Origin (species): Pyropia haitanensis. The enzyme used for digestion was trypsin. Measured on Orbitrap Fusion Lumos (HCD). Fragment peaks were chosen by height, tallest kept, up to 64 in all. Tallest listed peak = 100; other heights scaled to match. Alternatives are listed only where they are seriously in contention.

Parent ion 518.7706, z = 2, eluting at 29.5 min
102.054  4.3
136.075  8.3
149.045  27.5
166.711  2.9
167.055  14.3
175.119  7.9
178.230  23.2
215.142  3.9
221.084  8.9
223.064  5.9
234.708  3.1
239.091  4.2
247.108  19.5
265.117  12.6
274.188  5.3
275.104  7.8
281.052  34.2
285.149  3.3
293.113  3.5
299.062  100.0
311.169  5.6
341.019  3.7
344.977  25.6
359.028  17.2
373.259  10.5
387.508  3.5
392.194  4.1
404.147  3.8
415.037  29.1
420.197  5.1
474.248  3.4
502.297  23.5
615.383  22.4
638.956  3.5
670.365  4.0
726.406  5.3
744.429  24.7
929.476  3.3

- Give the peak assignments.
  {"a1": 102.054, "immonium Y": 136.075, "y1": 175.119, "a2": 265.117, "y2": 274.188, "b2-18": 275.104, "b2": 293.113, "y3": 373.259, "b3-18": 404.147, "y4": 502.297, "y5": 615.383, "y6-18": 726.406, "y6": 744.429}

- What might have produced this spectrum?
  EYELEVVR
Confidence: high

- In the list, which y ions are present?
  y1, y2, y3, y4, y5 and y6.

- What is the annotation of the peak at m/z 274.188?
  mz=274.188; ion=y2; description=the last 2 residues (VR), charge 1+

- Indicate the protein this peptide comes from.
  Uncharacterized protein (I4F81_009660, A0ACC3CA78, Pyropia yezoensis), residues 224 to 231.